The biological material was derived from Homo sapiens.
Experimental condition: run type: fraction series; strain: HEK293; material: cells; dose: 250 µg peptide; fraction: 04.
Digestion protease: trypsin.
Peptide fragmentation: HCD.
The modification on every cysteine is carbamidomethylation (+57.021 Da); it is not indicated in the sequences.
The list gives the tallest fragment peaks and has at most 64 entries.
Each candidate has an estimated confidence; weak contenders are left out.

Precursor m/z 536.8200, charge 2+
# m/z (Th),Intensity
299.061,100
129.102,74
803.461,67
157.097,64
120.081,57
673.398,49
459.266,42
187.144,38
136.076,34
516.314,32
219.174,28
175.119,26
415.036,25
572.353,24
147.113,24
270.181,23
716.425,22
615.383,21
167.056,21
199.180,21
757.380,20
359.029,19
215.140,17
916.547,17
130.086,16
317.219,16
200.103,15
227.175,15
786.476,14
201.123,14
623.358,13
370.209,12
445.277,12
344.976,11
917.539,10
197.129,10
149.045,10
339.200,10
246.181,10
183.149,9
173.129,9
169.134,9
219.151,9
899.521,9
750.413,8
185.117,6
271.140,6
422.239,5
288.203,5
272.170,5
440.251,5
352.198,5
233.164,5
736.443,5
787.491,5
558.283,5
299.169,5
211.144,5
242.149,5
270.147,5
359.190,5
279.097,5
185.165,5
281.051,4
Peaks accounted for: 147.113 [y1 +K]; 246.181 [y2 +V]; 317.219 [y3 +A]; 445.277 [y4 +Q]; 516.314 [y5 +A]; 615.383 [y6 +V]; 716.425 [y7 +T]; 803.461 [y8 +S]; 916.547 [y9 +L]; 157.097 [b1 +(+43.01)-L]; 270.181 [b2 +L]; 130.086 [y1-NH3]; 899.521 [y9-NH3]; 339.200 [b3-H2O]; 440.251 [b4-H2O]; 129.102 [a1]; 271.140 [int. AQA]; 299.169 [int. VAQ]; 359.190 [int. STVA]; 370.209 [int. VAQA]
Shortlist:
#1 (+43.01)-LLSTVAQAVK (99%)
PTMs: carbamylation on the N-terminus | Elemental formula: C47H85N13O15 | Backbone bonds with an ion: 9 of 9 | Protein's organism: Homo sapiens | Order not fixed by the main ion series: none